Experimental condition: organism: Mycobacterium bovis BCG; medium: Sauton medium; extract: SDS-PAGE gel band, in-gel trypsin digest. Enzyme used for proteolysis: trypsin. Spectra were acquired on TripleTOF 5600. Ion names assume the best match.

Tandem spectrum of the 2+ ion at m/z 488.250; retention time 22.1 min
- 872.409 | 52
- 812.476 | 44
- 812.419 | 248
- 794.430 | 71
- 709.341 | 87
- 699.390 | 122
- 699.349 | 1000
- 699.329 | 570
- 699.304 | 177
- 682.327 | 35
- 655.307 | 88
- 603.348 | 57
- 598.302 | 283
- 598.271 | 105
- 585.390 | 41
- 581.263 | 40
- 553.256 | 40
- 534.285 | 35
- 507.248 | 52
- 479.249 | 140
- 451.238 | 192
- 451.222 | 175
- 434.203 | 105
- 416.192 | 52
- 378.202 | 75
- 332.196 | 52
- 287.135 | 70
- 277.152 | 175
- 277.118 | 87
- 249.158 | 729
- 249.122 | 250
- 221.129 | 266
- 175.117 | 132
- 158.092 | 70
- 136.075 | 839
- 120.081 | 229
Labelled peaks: 175.117 -> y1 +R, 451.222 -> y3 +FE, 598.302 -> y4 +F, 699.349 -> y5 +T, 812.419 -> y6 +L, 277.152 -> b2 +YL, 378.202 -> b3 +T, 158.092 -> y1-NH3, 287.135 -> y2-NH3, 434.203 -> y3-NH3, 581.263 -> y4-NH3, 682.327 -> y5-NH3, 794.430 -> y6-H2O, 507.248 -> b4-H2O, 249.158 -> a2, 479.249 -> p-H2O(2+), 249.122 -> internal-TF, 277.118 -> internal-FE, 120.081 -> imm(F), 136.075 -> imm(Y)
Sequence: YLTFFER
How sure: 99%
Alternatives: -
Modifications: none | Formula: C48H66N10O12 | Monoisotopic mass: 974.4862 Da | Intensity explained: 71% | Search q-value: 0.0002 | Precursor neutral mass: 974.485 Da | Residues whose order the peaks leave open: F5-E6